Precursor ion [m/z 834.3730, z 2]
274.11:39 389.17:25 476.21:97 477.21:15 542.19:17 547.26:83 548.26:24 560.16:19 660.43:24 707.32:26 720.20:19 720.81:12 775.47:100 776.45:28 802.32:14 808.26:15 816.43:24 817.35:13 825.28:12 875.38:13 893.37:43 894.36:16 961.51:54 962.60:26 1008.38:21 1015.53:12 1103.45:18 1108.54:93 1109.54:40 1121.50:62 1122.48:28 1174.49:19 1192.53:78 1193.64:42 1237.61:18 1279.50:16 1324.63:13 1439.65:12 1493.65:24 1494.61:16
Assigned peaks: 274.11 (y2 +VR), 389.17 (y3 +D), 476.21 (y4 +S), 547.26 (y5 +A), 660.43 (y6 +L), 775.47 (y7 +D), 961.51 (y8 +E(cam)), 1108.54 (y9 +F), 1237.61 (y10 +E), 1324.63 (y11 +S), 1439.65 (y12 +D), 720.20 (y12(2+)), 560.16 (b5), 707.32 (b6 +F), 893.37 (b7 +E(cam)), 1008.38 (b8 +D), 1121.50 (b9 +L), 1192.53 (b10 +A), 1279.50 (b11 +S), 1493.65 (b13 +DV), 542.19 (b5-H2O), 875.38 (b7-H2O), 1103.45 (b9-H2O), 1174.49 (b10-H2O), 825.28 (p-H2O(2+)), 477.21 (y4 M+1), 548.26 (y5 M+1), 776.45 (y7 M+1), 894.36 (b7 M+1), 962.60 (y8 M+1), 1109.54 (y9 M+1), 1122.48 (b9 M+1), 1193.64 (b10 M+1), 1494.61 (b13 M+1)
First choice: DLDSEFE(cam)DLASDVR
Assignment confidence: high, 90%
Next best: n/a
PTMs: carbamidomethylation on E7 | Formula: C69H106N18O30 | Monoisotopic mass: 1666.7322 Da | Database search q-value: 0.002 | Source protein: PDZ domain-containing protein 8 (Pdzd8, B9EJ80) | Protein positions: 487-500 | Stretches of unproven order: D1-L2

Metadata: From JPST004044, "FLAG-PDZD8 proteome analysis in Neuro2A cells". The sample analysed here came from Mus musculus. Experimental condition: strain: Neuro2A; material: cells; extract: FLAG immunoprecipitate. Proteins were subjected to digestion with trypsin. The measurements were made on LTQ Orbitrap. Fragments were measured at unit resolution, so match them within 0.5 m/z.